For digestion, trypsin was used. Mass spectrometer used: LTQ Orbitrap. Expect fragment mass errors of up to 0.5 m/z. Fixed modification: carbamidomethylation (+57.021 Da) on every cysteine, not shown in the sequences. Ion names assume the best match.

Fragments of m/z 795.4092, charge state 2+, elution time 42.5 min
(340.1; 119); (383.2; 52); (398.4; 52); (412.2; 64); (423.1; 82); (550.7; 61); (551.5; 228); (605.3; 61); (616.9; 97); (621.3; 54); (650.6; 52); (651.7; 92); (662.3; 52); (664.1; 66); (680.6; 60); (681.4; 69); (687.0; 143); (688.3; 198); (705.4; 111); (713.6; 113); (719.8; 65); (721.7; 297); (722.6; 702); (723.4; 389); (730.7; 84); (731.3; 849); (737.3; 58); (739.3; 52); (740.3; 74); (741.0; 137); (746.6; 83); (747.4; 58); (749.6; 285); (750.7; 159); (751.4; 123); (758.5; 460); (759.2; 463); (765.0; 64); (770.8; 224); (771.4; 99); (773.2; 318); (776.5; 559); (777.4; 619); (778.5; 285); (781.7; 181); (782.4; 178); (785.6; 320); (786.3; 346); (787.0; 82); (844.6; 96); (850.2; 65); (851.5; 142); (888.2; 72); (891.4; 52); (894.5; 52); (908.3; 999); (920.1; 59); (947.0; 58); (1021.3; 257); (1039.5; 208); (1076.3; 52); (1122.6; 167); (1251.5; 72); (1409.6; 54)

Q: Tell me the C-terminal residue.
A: Arginine [R].

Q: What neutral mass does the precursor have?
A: Subtract 1.00728 from the m/z and multiply the result by 2: 1588.804 Da.

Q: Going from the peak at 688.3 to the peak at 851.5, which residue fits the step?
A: The gap is 163.2, which matches tyrosine (Y), residue mass 163.1.

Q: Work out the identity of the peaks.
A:
908.3,y8+
731.3,y13++
786.3,p-H2O++
1021.3,y9+ or b10-H2O+
551.5,y5+
1039.5,b10+
688.3,y6+
1122.6,y10+
851.5,y7+
705.4,b14++
1251.5,y11+
1409.6,b14+
739.3,b8+
891.4,y8-NH3+

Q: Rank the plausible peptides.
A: GAPIETLGYHNAANR[Label:13C(6)]
Conf.: 99%

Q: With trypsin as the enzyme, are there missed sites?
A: Missed sites: 0.

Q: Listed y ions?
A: y5, y6, y7, y8, y10, y11 and y13.

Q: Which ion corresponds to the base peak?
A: m/z 908.3 represents y8+, namely the last 8 residues (GYHNAANR), charge 1+.

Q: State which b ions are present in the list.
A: b8, b10 and b14.